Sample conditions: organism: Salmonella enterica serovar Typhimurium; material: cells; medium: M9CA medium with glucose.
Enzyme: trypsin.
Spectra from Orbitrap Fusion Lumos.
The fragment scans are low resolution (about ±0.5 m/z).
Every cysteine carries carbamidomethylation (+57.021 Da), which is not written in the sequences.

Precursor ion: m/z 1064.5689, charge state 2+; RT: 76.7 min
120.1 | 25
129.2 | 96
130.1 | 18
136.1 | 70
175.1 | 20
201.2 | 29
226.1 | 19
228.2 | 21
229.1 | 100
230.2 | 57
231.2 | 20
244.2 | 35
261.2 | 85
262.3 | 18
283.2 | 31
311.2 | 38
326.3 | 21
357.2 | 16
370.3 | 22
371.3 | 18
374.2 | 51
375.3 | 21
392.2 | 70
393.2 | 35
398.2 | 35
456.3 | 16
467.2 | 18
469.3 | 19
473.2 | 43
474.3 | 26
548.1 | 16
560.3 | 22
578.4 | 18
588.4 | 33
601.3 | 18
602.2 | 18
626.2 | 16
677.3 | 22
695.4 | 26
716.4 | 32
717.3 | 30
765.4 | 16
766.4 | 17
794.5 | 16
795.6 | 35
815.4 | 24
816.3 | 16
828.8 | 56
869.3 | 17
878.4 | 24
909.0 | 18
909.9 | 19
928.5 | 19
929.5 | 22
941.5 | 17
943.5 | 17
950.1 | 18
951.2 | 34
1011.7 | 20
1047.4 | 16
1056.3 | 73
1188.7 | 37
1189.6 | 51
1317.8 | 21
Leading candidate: VEYFSSVKPDLFKDVINK
Match confidence: 0.99
Precursor mass error: -0.9 ppm
Backbone bonds with an ion: 10 of 17
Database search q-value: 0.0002
Interpreted peaks: 261.2 [y2+], 374.2 [y3+], 473.2 [y4+], 588.4 [y5+], 716.4 [y6+], 1188.7 [y10+], 795.6 [y14++], 229.1 [b2+], 392.2 [b3+], 626.2 [b5+], 244.2 [y2-NH3+], 357.2 [y3-NH3+], 456.3 [y4-NH3+], 695.4 [b6-H2O+], 794.5 [b7-H2O+], 201.2 [a2+], 120.1 [imm. F], 136.1 [imm. Y]